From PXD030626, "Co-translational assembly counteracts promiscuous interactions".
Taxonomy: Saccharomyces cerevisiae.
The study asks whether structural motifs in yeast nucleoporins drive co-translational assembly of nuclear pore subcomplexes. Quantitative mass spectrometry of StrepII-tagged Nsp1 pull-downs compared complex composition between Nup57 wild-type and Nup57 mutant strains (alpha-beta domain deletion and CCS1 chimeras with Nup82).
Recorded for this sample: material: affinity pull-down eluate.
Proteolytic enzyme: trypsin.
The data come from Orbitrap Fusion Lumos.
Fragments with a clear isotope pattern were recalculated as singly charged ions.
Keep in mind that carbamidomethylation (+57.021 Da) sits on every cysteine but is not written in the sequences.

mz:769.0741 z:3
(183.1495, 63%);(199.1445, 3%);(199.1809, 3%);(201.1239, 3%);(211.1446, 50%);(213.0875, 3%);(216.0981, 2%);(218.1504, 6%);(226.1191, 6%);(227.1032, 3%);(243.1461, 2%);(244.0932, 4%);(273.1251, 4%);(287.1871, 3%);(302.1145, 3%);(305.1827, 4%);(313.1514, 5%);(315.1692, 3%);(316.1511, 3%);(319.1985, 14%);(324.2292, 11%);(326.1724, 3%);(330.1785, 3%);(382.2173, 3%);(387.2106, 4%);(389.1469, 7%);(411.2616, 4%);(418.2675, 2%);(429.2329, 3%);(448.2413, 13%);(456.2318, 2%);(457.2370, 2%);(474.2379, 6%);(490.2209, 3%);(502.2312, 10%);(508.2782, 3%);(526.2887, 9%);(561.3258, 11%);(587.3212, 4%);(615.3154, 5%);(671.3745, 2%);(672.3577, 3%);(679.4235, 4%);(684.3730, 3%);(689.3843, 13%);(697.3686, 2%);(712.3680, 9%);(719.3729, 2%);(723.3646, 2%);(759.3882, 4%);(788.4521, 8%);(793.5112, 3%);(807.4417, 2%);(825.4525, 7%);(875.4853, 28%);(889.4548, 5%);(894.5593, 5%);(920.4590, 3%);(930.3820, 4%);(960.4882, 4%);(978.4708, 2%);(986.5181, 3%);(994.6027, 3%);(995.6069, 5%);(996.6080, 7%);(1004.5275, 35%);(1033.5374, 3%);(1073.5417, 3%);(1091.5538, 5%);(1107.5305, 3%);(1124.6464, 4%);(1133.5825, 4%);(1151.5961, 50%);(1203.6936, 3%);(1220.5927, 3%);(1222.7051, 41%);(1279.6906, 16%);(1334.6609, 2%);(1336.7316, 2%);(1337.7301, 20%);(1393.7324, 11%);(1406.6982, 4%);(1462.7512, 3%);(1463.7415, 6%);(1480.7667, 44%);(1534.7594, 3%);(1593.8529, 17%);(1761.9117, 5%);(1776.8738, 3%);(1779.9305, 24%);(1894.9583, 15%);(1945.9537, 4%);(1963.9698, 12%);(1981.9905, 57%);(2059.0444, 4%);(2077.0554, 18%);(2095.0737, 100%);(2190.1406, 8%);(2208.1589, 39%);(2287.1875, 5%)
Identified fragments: y(2) 218.1504, y(3) 319.1985, y(4) 448.2413, y(5) 561.3258, y(6) 689.3843, y(7) 788.4521, y(8) 875.4853, y(9) 1004.5275, y(10) 1151.5961, y(11) 1279.6906, y(12) 1393.7324, y(12)++ 697.3686, y(13) 1480.7667, y(14) 1593.8529, y(15) 1779.9305, y(16) 1894.9583, y(17) 1981.9905, y(18) 2095.0737, y(19) 2208.1589, b(2) 211.1446, b(3) 324.2292, b(4) 411.2616, b(5) 526.2887, b(6) 712.3680, b(7) 825.4525, b(13)++ 759.3882, y(2)-NH3 201.1239, y(6)-H2O 671.3745, y(6)-NH3 672.3577, y(9)-H2O 986.5181, y(10)-H2O 1133.5825, y(13)-H2O 1462.7512, y(13)-NH3 1463.7415, y(15)-H2O 1761.9117, y(17)-H2O 1963.9698, y(18)-H2O 2077.0554, y(19)-H2O 2190.1406, b(5)-H2O 508.2782, b(7)-H2O 807.4417, a(2) 183.1495, a(6) 684.3730, NK internal 243.1461, DW internal 302.1145, LSN internal 315.1692, LSD internal 316.1511, SNK internal 330.1785, SDW internal 389.1469, LLSD internal 429.2329, LSDW internal 502.2312
Best hit: PLLSDWLSNKFESVQLETAK
Conf.: 0.99
Mods: none
Molecular formula: C105H165N25O33
Calculated mass: 2304.2002 Da
Bond coverage: 18 of 19
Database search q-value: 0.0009
From protein: Coatomer subunit gamma (SEC21, P32074)
Species: Saccharomyces cerevisiae
Order not fixed by the main ion series: A19-K20